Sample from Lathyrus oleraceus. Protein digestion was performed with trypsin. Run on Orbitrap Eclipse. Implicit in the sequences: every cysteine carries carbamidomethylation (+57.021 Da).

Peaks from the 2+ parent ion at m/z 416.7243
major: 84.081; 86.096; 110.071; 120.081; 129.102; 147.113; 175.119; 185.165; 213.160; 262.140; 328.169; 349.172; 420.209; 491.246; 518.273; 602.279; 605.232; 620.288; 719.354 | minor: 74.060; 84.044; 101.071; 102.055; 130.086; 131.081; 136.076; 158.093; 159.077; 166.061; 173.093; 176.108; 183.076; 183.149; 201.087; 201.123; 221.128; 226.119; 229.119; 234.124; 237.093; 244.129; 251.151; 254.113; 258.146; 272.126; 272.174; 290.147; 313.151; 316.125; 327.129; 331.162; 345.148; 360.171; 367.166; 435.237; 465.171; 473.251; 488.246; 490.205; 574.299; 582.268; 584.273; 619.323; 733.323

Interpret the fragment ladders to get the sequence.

The precursor sits at m/z 416.7243 with charge 2+, so the neutral mass is 831.434 Da.

y series read C-terminus first; origin at water plus a proton (19.018):
y1 147.113: +128.095 = K
y2 262.140: +115.027 = D
y3 349.172: +87.032 = S
y4 420.209: +71.037 = A
y5 491.246: +71.037 = A
y6 620.288: +129.042 = E
y7 719.354: +99.066 = V
End of the y ladder to MH+: 113.09 = L/I

Record: peptide LVEAASDK, matched; mass 831.434 Da, calculated. Note that the steps do not separate L from I.

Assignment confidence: very high
Peak identities: 185.17 = a2, 86.10 = L/I immonium, 620.29 = y6, 129.10 = y1-H2O, 84.08 = K-NH3 immonium, 349.17 = y3, 491.25 = y5, 147.11 = y1, 602.28 = y6-H2O, 719.35 = y7, 420.21 = y4, 262.14 = y2, 213.16 = b2, 130.09 = y1-NH3, 84.04 = E-H2O immonium, 201.09 = int. EA, 201.12 = int. VE-CO, 272.13 = int. EAA, 183.08 = int. EA-H2O, 331.16 = y3-H2O, 102.06 = E immonium, 173.09 = int. EA-CO, 229.12 = int. VE, 254.11 = int. EAA-H2O, 159.08 = int. AS, 244.13 = y2-H2O, 131.08 = int. AS-CO